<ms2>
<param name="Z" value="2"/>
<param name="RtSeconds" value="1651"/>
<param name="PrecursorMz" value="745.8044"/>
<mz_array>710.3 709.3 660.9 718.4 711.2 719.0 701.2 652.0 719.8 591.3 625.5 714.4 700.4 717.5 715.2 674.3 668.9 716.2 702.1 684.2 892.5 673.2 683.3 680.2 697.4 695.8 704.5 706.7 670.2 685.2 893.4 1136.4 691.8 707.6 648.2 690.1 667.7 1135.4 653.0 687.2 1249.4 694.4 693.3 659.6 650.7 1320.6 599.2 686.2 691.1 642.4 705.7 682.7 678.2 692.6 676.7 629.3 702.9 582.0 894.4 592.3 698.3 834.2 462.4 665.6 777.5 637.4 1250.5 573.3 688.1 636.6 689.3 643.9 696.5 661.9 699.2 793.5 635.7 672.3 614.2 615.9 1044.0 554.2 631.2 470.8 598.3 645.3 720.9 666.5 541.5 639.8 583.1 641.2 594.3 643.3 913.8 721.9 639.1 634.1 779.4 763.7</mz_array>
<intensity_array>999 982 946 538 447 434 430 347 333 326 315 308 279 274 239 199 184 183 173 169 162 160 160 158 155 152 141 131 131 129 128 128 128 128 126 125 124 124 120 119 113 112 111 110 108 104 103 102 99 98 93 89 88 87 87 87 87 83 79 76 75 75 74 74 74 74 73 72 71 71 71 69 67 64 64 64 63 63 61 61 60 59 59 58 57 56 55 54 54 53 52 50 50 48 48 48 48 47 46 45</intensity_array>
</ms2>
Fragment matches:
y4	462.4
y5	591.3
y7	777.5
y8	892.5
y9	1135.4
y10	1249.4
y10^2	625.5
y11	1320.6
y11^2	660.9
y12^2	710.3
b5	599.2
b6	714.4
y5-18	573.3
b6-17	697.4
y5 M+1	592.3
b6-17 M+1	698.3
y10 M+1	1250.5
Shortlist:
- AVANY(+79.97)DSVEEGEK [99%]
Error: -2.1 ppm; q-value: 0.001; From protein: Peroxisomal multifunctional enzyme type 2 (HSD17B4, P51659); Residues: 69-81; Stretches of unproven order: S7-V8, E10-K13

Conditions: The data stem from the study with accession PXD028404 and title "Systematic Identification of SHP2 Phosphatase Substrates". The material is from Homo sapiens. EGF-stimulated HEK293 cells; tryptic digestion; phosphopeptides enriched by PolyMAC after immunoprecipitation, or by PT66 pY antibody plus PolyMAC for global analysis; LC-MS/MS on LTQ Orbitrap Velos; Proteome Discoverer 2.2. Conditions of this sample: strain: HEK293 SHP2 knockout; material: cells; genotype: wild-type SHP2; treatment: EGF; extract: global, PT66 phosphotyrosine antibody and PolyMAC enrichment. The digesting enzyme was trypsin. For these measurements the instrument was LTQ Orbitrap Velos and fragmentation was done by CID. Expect fragment mass errors of up to 0.5 m/z.